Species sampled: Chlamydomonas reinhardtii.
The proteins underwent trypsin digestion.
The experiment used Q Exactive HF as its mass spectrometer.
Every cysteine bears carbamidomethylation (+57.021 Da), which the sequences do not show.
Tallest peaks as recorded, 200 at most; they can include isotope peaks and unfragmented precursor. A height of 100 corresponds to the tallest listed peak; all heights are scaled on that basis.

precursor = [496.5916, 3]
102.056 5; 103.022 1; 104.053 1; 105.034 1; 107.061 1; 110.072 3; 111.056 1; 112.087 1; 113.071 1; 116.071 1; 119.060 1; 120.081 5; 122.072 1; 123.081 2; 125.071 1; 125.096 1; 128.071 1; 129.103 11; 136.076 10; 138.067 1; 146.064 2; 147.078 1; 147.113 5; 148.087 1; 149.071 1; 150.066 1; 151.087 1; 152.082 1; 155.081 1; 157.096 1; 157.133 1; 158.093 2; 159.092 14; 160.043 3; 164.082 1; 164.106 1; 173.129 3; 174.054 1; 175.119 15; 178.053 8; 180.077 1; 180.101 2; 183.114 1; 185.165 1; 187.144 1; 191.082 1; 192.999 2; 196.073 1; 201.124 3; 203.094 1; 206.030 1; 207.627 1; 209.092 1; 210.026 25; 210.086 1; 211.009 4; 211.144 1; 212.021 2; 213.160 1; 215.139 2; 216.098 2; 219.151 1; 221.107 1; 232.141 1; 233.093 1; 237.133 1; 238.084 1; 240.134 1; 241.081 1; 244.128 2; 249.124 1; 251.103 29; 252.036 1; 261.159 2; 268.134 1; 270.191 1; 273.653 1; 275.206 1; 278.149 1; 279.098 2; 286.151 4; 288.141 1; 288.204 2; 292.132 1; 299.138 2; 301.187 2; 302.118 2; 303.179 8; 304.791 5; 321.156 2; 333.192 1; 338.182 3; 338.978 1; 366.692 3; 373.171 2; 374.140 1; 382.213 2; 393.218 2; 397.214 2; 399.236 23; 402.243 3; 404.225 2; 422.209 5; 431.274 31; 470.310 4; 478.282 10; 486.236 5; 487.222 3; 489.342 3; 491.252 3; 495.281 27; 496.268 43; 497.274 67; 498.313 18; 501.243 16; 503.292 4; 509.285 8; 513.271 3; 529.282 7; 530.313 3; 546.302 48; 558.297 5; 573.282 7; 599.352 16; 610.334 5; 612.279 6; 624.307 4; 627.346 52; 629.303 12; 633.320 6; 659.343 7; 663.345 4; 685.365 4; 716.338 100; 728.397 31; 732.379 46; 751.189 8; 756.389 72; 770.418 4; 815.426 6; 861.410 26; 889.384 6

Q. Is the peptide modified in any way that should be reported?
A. No, none.

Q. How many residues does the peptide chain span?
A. Length: 11 residues.

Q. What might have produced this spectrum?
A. RLEVEEWDKQR
Confidence: very high

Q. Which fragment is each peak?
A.
* 102.056 = imm. E
* 112.087 = imm. R-NH3
* 158.093 = y1-NH3
* 159.092 = imm. W
* 175.119 = y1
* 207.627 = y3-NH3^2
* 244.128 = int(DK)
* 270.191 = b2
* 273.653 = y4^2
* 286.151 = y2-NH3
* 303.179 = y2
* 366.692 = y5^2
* 382.213 = b3-NH3
* 399.236 = b3
* 422.209 = y6-H2O^2
* 431.274 = y3
* 470.310 = a4
* 487.222 = y7-NH3^2
* 498.313 = b4
* 529.282 = y4-NH3
* 546.302 = y4
* 599.352 = a5
* 627.346 = b5
* 728.397 = a6
* 732.379 = y5
* 756.389 = b6
* 861.410 = y6

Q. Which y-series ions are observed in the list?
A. y1, y2, y3, y4, y5 and y6.

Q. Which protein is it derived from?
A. Uncharacterized protein (CHLRE_12g532100v5, A0A2K3D4W3), residues 345 to 355.

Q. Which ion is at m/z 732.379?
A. The identity of the m/z 732.379 peak is y5: the last 5 residues (WDKQR), charge 1+.